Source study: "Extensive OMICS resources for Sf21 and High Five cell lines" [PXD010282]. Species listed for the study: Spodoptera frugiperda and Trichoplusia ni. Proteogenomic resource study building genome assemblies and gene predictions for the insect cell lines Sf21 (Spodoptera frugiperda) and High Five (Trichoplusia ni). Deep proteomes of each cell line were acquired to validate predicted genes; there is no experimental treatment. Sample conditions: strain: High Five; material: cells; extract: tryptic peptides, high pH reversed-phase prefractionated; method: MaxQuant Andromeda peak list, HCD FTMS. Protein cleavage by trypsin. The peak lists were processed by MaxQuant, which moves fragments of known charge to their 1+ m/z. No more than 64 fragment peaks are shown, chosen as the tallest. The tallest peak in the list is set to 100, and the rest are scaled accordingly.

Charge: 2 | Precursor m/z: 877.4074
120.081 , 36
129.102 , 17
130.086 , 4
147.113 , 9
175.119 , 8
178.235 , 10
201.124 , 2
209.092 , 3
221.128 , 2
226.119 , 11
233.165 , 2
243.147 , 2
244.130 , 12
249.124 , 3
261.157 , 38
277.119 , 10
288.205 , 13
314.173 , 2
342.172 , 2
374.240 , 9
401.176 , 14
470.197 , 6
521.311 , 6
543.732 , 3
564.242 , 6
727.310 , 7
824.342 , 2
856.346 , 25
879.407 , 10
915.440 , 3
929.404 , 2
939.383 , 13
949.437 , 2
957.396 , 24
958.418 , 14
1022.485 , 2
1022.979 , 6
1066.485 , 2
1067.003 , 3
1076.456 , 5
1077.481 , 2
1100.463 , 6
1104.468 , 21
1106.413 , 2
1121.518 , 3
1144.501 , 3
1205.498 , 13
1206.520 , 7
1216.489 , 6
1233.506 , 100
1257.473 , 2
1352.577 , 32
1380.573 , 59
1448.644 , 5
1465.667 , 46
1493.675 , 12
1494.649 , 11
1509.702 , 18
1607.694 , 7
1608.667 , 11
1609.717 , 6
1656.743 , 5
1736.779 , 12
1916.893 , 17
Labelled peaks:
120.08 → F immonium
129.10 → y1-H2O
130.09 → y1-NH3
147.11 → y1
221.13 → internal TF-CO
243.15 → y2-H2O
244.13 → y2-NH3
249.12 → internal TF
261.16 → y2
277.12 → internal FE
374.24 → y3
401.18 → b3
470.20 → b7-H2O(2+)
521.31 → y4
543.73 → b8-H2O(2+)
564.24 → b4
727.31 → b5
856.35 → b6
929.40 → a7
939.38 → b7-H2O
957.40 → b7
1104.47 → b8
1216.49 → b9-NH3
1233.51 → b9
1352.58 → a10
1380.57 → b10
1465.67 → a11
1493.68 → b11
1607.69 → b12
Proposed sequence: REDYYETFEFINK
P(correct): 99%
Modified residues: none | Share of listed intensity explained: 70% | Bond coverage: 10 of 12 | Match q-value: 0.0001 | From protein: Isocitrate dehydrogenase [NADP] (LOC113504438, A0A7E5WQ99) | Organism: Trichoplusia ni | Neutral mass: 1752.800 Da | Order not fixed by the main ion series: R1-D3